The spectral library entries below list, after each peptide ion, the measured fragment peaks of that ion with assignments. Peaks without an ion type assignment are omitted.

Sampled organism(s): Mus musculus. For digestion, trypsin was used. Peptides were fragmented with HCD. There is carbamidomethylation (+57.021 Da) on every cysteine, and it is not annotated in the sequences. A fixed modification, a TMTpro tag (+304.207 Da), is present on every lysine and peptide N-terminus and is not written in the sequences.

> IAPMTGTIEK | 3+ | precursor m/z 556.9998
{141.0659, 3} int. TG-H2O
{159.0764, 7} int. TG
{187.1441, 16} int. TI-CO
{201.1056, 2} int. PM-CO
{215.1390, 6} int. TI
{229.1007, 3} int. PM
{242.1136, 12} int. TGT-H2O
{260.1241, 3} int. TGT
{281.6802, 3} y2-H2O²⁺
{305.2140, 11} intact tag
{312.1378, 9} int. PMT-H2O
{330.1486, 3} int. PMT
{390.3039, 6} a1
{418.2993, 28} b1
{451.3207, 57} y1
{489.3367, 100} b2
{562.3530, 14} y2-H2O
{580.3637, 89} y2
{586.3893, 4} b3
{689.4360, 9} a4
{693.4478, 16} y3
{717.4301, 46} b4
{794.4963, 3} y4
{818.4781, 10} b5
{833.5064, 4} y5-H2O
{851.5165, 4} y5
{875.4999, 11} b6
{934.5534, 2} y6-H2O
{958.5369, 21} b7-H2O
{976.5475, 9} b7
Certainty: confident

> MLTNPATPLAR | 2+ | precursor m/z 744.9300
{158.0926, 8} y1-NH3
{175.1189, 62} y1
{229.1295, 13} y2-NH3
{305.2139, 17} intact tag
{408.2595, 20} a1
{436.2548, 74} b1
{439.2665, 40} y4-NH3
{456.2931, 38} y4
{540.3146, 7} y5-NH3
{549.3395, 38} b2
{557.3410, 7} y5
{650.3870, 25} b3
{708.4047, 11} y7-NH3
{725.4298, 65} y7
{735.9244, 27} precursor-H2O²⁺
{764.4298, 100} b4
{822.4440, 11} y8-NH3
{839.4735, 33} y8
{932.5214, 24} b6
{940.5202, 61} y9
{1005.5719, 9} a7
{1015.5557, 9} b7-H2O
{1033.5673, 48} b7
{1053.6044, 69} y10
Certainty: confident